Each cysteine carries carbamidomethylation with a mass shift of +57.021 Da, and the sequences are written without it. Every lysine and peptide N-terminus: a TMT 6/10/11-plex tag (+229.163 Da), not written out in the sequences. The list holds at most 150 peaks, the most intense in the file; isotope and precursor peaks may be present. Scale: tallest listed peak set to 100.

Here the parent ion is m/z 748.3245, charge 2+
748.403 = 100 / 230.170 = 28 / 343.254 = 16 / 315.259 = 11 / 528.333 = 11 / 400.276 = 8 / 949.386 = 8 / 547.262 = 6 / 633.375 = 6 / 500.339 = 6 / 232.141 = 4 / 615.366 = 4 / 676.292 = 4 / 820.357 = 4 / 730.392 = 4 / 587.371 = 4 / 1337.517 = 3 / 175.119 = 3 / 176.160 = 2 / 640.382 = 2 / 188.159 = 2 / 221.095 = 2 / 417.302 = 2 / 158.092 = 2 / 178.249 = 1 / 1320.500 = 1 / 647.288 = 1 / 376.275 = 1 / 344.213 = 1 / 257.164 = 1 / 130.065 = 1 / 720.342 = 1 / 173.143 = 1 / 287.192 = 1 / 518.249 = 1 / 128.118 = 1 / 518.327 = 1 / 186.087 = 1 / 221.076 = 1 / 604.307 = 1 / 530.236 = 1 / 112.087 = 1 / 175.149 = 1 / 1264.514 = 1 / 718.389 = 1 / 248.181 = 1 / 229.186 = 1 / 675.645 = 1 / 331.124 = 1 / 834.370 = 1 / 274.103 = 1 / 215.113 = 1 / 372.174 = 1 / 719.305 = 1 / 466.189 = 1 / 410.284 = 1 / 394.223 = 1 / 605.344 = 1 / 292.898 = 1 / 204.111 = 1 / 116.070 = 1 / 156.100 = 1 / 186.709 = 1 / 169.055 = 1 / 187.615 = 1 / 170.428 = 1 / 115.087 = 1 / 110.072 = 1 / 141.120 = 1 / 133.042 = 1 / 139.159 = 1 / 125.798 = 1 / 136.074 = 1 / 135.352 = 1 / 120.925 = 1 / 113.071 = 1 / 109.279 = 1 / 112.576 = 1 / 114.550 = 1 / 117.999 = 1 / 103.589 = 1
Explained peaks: 112.087 = imm(R-NH3) | 133.042 = imm(C(cam)) | 158.092 = y1-NH3 | 175.119 = y1 | 215.113 = y2-NH3 | 230.170 = tag ion | 232.141 = y2 | 274.103 = int. GDT | 287.192 = b1 | 331.124 = int. GDTG | 344.213 = b2 | 530.236 = y4-NH3 | 547.262 = y4 | 676.292 = b5 | 719.305 = y6 | 820.357 = y7 | 949.386 = b8 | 1264.514 = b10
Proposed peptides:
1. GGCGDTGDWEGR 99%
Mods: only the fixed ones; Calculated monoisotopic mass: 1494.6360 Da; Backbone bonds with an ion: 7 of 11; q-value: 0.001; From protein: NEDD8-activating enzyme E1 catalytic subunit (UBA3, Q8TBC4); Protein's organism: Homo sapiens; Precursor neutral mass: 1494.634 Da

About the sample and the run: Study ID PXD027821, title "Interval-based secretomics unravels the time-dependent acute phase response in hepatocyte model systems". Sample: Homo sapiens. Sample details: material: secretome (cell culture supernatant). The sample was digested using trypsin. The mass spectrometer was Q Exactive.